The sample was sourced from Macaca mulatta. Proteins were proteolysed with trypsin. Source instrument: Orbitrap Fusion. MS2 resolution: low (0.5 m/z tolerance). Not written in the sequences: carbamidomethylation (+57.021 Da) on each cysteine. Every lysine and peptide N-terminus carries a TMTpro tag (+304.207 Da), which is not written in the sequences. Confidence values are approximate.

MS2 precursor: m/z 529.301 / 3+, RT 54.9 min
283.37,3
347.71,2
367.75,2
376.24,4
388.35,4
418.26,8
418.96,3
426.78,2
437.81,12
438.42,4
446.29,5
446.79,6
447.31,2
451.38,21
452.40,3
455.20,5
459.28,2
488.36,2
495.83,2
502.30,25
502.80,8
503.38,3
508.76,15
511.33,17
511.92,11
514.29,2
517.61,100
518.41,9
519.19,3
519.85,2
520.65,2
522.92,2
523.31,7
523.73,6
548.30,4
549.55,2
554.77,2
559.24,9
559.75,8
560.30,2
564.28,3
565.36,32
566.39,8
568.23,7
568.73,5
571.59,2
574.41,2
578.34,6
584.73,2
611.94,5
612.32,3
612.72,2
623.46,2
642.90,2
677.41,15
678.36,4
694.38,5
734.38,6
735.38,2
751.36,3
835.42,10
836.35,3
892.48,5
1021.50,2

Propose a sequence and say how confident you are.
LCVGTGENK (prob. 99%)

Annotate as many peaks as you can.
376.24 → y4++
426.78 → y5++
437.81 → b6-H2O++
451.38 → y1
452.40 → y1 isotope
455.20 → y6++
502.30 → b7-H2O++
511.33 → b7++
548.30 → y2-NH3
559.24 → b8-H2O++
565.36 → y2
566.39 → y2 isotope
568.23 → b8++
578.34 → b2
677.41 → b3
678.36 → b3 isotope
694.38 → y3
734.38 → b4
735.38 → b4 isotope
751.36 → y4
835.42 → b5
836.35 → b5 isotope
892.48 → b6
1021.50 → b7